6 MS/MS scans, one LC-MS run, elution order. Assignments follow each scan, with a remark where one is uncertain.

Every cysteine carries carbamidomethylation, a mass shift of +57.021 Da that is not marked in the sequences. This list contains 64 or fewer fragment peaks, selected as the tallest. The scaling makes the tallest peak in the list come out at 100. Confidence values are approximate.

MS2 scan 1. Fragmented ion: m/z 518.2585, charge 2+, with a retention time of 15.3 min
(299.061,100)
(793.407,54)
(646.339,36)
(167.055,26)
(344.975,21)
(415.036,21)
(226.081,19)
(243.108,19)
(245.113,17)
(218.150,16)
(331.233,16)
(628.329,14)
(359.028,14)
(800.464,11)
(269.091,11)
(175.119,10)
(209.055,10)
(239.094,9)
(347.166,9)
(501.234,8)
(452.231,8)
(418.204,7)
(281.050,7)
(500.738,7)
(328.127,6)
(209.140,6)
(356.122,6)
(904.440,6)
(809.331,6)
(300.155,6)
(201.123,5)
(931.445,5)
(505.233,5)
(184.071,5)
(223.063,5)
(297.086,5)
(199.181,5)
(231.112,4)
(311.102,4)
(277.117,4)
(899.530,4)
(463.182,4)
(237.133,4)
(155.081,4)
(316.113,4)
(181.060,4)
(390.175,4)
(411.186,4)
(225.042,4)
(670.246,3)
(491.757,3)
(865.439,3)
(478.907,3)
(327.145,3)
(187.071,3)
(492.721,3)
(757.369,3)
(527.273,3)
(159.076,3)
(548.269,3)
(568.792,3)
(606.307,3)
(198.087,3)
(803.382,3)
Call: NQFEGELAK [uncertain, 60%]
Ions assigned:
201.123	y2-NH3+
218.150	y2+
226.081	b2-NH3+
243.108	b2+
300.155	internal-GEL
316.113	internal-EGE
331.233	y3+
390.175	b3+
452.231	y8-H2O++
463.182	internal-FEGE
628.329	y6-H2O+
646.339	y6+
793.407	y7+
904.440	y8-NH3+

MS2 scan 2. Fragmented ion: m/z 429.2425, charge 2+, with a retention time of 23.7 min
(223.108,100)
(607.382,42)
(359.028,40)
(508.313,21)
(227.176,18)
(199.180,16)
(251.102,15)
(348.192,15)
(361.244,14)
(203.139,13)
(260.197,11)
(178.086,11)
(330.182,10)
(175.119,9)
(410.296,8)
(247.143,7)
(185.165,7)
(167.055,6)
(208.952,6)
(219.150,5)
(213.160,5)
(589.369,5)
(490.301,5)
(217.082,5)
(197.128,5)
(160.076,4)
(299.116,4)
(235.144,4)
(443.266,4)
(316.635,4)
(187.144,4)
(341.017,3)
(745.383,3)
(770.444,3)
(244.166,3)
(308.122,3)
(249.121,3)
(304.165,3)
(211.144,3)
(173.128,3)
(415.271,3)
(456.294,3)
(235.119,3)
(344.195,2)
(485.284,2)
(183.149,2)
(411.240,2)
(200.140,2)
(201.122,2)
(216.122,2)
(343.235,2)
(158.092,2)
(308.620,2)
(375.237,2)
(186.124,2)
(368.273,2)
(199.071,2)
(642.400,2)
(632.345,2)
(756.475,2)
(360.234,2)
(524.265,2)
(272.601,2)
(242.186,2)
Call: SYVFTIK [probable, 90%]
Formula: C42H64N8O11 | Explained intensity: 52%
Ions assigned:
219.150	internal-VF-CO
223.108	a2+
242.186	y2-H2O+
247.143	internal-VF
249.121	internal-FT
251.102	b2+
260.197	y2+
330.182	internal-VFT-H2O
343.235	y3-H2O+
348.192	internal-VFT
361.244	y3+
490.301	y4-H2O+
508.313	y4+
589.369	y5-H2O+
607.382	y5+
770.444	y6+

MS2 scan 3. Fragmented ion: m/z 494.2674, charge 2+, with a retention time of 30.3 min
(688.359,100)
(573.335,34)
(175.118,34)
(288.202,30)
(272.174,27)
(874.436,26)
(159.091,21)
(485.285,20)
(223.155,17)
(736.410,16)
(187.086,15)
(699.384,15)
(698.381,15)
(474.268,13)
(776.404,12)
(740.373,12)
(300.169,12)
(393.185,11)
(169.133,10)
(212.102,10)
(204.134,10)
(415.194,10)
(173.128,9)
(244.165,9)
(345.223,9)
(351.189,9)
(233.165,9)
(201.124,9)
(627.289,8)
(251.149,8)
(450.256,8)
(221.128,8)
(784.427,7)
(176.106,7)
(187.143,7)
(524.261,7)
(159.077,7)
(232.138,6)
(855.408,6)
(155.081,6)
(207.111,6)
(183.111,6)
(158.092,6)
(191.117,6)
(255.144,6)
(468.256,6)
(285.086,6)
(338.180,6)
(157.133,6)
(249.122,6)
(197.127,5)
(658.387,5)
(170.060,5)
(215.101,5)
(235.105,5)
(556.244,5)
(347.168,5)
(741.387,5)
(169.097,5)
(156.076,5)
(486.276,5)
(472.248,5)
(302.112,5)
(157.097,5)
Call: LWDVELGR [secure, 99%]
Formula: C45H70N12O13 | Explained intensity: 42%
Ions assigned:
158.092	y1-NH3+
159.091	imm. W
175.118	y1+
215.101	internal-DV
232.138	y2+
272.174	a2+
300.169	b2+
302.112	internal-WD
345.223	y3+
415.194	b3+
474.268	y4+
573.335	y5+
688.359	y6+
874.436	y7+

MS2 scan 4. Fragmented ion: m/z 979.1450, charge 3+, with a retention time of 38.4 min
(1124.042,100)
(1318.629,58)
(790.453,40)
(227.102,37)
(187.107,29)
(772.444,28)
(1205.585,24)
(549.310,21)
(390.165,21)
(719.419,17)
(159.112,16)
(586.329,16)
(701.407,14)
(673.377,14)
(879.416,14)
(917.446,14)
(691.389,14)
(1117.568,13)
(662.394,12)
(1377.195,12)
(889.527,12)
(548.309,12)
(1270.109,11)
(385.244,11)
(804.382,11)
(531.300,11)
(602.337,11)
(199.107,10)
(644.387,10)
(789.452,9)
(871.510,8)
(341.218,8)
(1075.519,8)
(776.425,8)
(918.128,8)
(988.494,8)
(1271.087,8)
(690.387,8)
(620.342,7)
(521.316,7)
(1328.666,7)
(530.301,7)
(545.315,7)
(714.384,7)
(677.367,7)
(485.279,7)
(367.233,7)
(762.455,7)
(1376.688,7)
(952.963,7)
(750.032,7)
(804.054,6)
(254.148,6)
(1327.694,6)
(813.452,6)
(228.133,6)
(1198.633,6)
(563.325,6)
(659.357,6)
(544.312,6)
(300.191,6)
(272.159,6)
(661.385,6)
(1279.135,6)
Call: unknown

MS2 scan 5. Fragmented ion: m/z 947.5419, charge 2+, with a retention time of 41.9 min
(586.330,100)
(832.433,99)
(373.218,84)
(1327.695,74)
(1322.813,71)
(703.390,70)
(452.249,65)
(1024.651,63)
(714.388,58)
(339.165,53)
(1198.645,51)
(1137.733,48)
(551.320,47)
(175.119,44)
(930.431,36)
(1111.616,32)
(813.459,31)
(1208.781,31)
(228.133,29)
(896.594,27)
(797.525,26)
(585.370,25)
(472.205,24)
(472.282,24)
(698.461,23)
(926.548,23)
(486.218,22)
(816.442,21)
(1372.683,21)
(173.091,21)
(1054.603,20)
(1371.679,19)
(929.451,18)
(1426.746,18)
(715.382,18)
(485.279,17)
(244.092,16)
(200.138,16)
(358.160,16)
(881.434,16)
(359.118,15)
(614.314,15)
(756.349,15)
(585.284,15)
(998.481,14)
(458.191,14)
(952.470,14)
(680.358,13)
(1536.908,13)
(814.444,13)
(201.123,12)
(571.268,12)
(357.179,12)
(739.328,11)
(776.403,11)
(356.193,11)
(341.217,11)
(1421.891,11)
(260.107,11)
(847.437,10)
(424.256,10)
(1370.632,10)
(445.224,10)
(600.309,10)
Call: IDQDVNAIQVVILVPTR at M+1 [probable, 90%]
Formula: C84H145N23O26 | Explained intensity: 37%
Ions assigned:
175.119	y1+
201.123	a2+
339.165	b3-H2O+
341.217	internal-IQV
356.193	y3-NH3+
357.179	b3+
359.118	internal-DQD
373.218	y3+
472.205	b4+
472.282	y4+
571.268	b5+
585.370	y5+
698.461	y6+
739.328	b7-NH3+
756.349	b7+
797.525	y7+
896.594	y8+
1024.651	y9+
1137.733	y10+
1208.781	y11+
1322.813	y12+
1421.891	y13+
1536.908	y14+

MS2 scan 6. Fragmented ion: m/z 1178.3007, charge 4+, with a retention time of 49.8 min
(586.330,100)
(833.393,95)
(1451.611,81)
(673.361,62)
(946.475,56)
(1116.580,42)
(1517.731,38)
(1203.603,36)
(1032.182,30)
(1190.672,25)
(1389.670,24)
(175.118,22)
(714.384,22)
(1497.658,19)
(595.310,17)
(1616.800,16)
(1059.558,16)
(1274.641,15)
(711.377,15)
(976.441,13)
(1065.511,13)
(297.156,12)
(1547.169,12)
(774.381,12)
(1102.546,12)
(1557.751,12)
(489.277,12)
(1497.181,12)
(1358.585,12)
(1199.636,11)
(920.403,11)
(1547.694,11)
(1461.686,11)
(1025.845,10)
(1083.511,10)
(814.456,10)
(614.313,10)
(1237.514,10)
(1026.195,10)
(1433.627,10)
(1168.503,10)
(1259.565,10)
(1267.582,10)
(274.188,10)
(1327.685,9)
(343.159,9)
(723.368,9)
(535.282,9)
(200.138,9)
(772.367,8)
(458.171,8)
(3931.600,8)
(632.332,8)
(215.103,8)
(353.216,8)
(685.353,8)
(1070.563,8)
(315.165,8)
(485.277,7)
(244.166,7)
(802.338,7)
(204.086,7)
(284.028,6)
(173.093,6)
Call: unassigned

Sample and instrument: Source species: Nicotiana benthamiana. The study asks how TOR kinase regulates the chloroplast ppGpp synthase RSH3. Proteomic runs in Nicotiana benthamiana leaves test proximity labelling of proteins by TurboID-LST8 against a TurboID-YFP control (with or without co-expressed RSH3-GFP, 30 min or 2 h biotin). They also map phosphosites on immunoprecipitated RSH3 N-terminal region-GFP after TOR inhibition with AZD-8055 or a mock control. Sample conditions: material: leaf; treatment: AZD-8055 (TOR inhibitor); dose: 10 µM. Enzyme: trypsin. The spectra come from Q Exactive, and fragmentation was by HCD.